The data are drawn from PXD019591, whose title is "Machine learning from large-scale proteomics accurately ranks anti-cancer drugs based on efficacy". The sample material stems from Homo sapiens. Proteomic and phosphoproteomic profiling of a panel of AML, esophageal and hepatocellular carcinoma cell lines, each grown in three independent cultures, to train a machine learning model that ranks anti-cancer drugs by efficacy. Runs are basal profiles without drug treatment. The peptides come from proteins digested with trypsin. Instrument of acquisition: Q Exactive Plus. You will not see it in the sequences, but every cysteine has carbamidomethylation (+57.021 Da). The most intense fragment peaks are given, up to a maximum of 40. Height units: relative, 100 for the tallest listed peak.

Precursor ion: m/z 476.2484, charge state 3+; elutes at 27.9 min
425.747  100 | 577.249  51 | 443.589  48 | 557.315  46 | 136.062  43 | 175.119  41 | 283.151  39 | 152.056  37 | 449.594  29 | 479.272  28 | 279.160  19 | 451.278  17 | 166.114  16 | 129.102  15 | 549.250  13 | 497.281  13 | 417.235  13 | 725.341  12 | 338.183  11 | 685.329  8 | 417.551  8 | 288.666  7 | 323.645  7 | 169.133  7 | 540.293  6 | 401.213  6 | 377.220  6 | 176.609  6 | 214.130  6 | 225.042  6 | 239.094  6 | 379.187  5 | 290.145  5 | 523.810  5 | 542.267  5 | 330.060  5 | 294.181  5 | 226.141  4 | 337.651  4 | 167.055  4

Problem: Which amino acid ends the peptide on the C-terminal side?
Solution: Arginine (R).

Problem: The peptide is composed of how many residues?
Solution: It has 12 residues.

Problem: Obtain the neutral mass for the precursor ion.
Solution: First m/z − 1.00728, then × 3: 1425.723 Da.

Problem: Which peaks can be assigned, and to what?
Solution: y1 175.12, y2^2 166.11, y4 557.32, y4^2 279.16, y6^2 377.22, y7^2 425.75, y9^2 523.81, b2 214.13, b5 577.25, b6^2 337.65, y4-17 540.29, y7-17^2 417.24, b3-98 283.15, b5-98 479.27, b6-98^2 288.67, a5 549.25, parent-98^3 443.59, int(PVP) 294.18

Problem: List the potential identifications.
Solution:
1. RGS[Phospho]PVPPVPERR (0.99)